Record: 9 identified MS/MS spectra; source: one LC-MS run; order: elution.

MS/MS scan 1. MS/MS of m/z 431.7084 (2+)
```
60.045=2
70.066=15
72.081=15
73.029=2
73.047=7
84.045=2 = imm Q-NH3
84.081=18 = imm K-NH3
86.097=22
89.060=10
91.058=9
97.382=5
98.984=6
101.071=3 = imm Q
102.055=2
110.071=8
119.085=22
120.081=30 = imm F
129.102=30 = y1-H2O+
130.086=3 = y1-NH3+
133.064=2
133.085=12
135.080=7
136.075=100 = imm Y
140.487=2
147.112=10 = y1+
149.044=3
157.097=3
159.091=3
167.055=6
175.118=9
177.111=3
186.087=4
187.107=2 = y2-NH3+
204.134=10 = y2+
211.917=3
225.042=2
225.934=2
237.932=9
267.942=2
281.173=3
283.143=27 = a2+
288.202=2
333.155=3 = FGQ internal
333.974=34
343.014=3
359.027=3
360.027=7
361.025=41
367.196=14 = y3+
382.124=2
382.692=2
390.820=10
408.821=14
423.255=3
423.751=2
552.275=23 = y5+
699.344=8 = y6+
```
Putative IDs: {"YFGQYGK": "near certain, 98%"}

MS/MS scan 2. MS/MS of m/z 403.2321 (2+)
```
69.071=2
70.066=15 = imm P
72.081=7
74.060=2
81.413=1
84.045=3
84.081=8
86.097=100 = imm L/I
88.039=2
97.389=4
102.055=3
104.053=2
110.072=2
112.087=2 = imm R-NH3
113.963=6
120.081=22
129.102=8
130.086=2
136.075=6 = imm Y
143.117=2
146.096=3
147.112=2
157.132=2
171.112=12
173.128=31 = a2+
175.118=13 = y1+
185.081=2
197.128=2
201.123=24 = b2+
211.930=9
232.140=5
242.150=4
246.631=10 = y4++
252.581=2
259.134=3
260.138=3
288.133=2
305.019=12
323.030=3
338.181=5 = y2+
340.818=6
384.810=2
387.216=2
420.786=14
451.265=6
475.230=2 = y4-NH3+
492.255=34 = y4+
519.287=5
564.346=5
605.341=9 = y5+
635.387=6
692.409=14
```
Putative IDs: {"SIIPGYR": "very likely, 90%"}
Likely co-fragmented peptide: IGALLYR, 2+, precursor 403.25. Ions: b2+ 171.11, b3+ 242.15, y3+ 451.27, y4+ 564.35, y5+ 635.39, y6+ 692.41

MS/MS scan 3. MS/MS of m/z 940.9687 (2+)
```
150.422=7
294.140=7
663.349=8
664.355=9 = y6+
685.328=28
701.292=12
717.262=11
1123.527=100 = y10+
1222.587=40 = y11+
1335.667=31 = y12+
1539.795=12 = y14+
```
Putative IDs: {"VNQGFLVSEQDTSTISR": "very likely, 90%"}

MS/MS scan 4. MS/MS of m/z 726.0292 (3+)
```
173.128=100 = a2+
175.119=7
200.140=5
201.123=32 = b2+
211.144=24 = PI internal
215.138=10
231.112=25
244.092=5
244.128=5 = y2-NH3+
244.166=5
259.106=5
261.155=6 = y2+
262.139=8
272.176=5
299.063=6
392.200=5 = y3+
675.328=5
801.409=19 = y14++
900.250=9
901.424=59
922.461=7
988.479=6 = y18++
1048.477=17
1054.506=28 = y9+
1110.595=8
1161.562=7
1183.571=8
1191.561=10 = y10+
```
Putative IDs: {"TVSTGEPISIHPSSMLFMNK": "very likely, 90%"}

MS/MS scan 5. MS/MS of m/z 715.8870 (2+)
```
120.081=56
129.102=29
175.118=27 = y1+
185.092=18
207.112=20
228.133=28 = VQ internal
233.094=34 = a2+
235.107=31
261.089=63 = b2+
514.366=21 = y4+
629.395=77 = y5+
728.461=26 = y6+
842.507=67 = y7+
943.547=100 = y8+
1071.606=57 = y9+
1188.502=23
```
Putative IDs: {"EMVQTNVDLIIR": "near certain, 99%"}

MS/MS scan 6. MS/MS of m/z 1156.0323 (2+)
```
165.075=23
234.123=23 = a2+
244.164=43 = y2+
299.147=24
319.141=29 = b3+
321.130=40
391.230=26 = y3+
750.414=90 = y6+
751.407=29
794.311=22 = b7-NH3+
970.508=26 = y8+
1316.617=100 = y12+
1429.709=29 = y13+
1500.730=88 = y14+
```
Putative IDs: {"NFGYDDVALGSSDGYPVYFPK": "very likely, 90%"}

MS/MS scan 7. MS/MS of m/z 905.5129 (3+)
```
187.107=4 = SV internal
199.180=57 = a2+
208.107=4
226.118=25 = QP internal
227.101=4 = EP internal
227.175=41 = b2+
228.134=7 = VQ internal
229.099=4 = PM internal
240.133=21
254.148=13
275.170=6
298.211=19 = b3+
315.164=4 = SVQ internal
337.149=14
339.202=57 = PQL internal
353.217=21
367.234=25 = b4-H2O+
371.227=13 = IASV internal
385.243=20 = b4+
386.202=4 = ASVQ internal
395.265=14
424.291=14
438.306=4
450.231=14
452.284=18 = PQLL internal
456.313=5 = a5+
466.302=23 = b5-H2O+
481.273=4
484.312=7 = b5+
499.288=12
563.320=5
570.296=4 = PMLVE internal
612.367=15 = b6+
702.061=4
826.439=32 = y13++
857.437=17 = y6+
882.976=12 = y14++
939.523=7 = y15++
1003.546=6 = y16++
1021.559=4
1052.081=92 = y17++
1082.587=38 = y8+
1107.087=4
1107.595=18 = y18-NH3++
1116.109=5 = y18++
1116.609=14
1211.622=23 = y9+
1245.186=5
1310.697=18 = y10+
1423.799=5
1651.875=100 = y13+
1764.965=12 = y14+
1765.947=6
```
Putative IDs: {"LIASVQPQLLPMLVEPKPWVNWR": "near certain, 99%"}

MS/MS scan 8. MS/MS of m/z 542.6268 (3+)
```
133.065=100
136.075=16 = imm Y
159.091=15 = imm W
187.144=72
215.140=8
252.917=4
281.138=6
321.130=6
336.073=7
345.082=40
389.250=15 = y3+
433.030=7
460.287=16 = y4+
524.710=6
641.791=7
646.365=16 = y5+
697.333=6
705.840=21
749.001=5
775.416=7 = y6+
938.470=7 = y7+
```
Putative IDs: {"LFSNILYEWATIR": "very likely, 90%"}

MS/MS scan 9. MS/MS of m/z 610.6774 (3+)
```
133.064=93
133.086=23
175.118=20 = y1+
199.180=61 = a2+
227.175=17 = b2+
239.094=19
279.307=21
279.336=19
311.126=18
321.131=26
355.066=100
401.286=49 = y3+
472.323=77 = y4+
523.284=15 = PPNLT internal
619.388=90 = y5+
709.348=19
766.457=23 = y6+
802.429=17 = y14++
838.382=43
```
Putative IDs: {"LLPPNLTADEFFAILR": "very likely, 90%"}

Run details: The sample is from Saccharomyces cerevisiae. IgG affinity purification of protein A-tagged NAT subunits with ribosomes; overnight trypsin digestion; nanoLC C18 50 cm column, 98 min gradient; Q Exactive Plus, positive mode, Top20 data-dependent HCD. Recorded for this sample: strain: BY4741; material: cells; genotype: ARD1-protein A tagged; treatment: bait Ard1p (NatA); extract: IgG affinity purification of translating ribosomes (sel-TRAP). Digestion protease: trypsin. Fragmentation: HCD.